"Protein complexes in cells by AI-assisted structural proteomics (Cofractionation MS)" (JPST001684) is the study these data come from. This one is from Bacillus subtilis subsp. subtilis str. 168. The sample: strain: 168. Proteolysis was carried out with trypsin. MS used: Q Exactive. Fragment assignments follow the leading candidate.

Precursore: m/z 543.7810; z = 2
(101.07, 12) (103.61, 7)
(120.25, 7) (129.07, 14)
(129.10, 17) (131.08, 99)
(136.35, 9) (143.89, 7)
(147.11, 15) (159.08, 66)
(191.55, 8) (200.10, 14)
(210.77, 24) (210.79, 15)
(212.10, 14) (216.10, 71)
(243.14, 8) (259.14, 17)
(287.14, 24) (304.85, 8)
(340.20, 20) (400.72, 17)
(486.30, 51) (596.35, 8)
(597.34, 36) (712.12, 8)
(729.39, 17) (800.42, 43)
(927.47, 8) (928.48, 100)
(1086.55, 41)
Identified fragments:
y1 147.11
y4 486.30
y6 729.39
y7 800.42
y7 2+ 400.72
y9 928.48
b2 159.08
b3 216.10
b4 287.14
y1-H2O 129.10
y5-NH3 597.34
a2 131.08
a4 259.14
p 1086.55
internal AG 129.07
internal AGA 200.10
internal PN 212.10
internal NK 243.14
internal PNK 340.20
immonium Q 101.07
Best hit: SAGAADQPNKK (confidence 0.99)
Modified residues: none; Formula: C44H75N15O17; Explained intensity: 86%; Cleavages seen: 6 of 10; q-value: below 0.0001; Taxon: Bacillus subtilis